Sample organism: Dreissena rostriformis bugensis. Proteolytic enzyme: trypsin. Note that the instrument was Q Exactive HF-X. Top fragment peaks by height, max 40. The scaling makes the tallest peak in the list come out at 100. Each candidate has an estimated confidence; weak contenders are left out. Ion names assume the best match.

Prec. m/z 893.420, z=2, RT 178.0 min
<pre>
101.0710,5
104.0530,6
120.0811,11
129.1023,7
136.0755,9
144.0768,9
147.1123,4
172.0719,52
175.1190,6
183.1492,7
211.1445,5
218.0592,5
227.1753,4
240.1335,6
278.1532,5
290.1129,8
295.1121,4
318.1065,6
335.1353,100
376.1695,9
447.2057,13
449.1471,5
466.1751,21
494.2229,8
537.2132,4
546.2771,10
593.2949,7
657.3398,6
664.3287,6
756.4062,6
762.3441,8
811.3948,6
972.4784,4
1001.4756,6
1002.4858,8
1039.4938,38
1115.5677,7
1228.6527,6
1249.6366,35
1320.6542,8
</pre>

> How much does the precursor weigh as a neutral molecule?
Using (m/z − 1.00728) × 2, the mass is 1784.825 Da.

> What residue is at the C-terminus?
The residue is lysine (K).

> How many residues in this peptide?
15 residues.

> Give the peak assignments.
mz,ion
101.0710,Q immonium
104.0530,M immonium
120.0811,F immonium
129.1023,y1-H2O+
136.0755,Y immonium
144.0768,a1+
147.1123,y1+
172.0719,b1+
183.1492,internal-PL-CO
211.1445,internal-PL
278.1532,y2+
295.1121,internal-YM
318.1065,b2-NH3+
335.1353,b2+
376.1695,internal-PMF
447.2057,internal-PMFA
449.1471,b3-NH3+
466.1751,b3+
494.2229,y4+
537.2132,b4+
546.2771,internal-PMFAV
593.2949,y5+
657.3398,internal-PLPMFA
664.3287,y6+
811.3948,y7+
1039.4938,y9+
1249.6366,y11+
1320.6542,y12+

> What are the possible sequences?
{"[+43.0058]-QYMAPLPMFAVTDMK": "90%"}

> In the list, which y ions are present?
y1, y2, y4, y5, y6, y7, y9, y11 and y12.

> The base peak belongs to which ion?
m/z 335.1353 is due to b2+, that is, the first 2 residues (QY), charge 1+.

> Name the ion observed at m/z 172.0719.
What appears at m/z 172.0719 is b1+, namely the first residue (Q), charge 1+.

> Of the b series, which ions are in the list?
b1, b2, b3 and b4.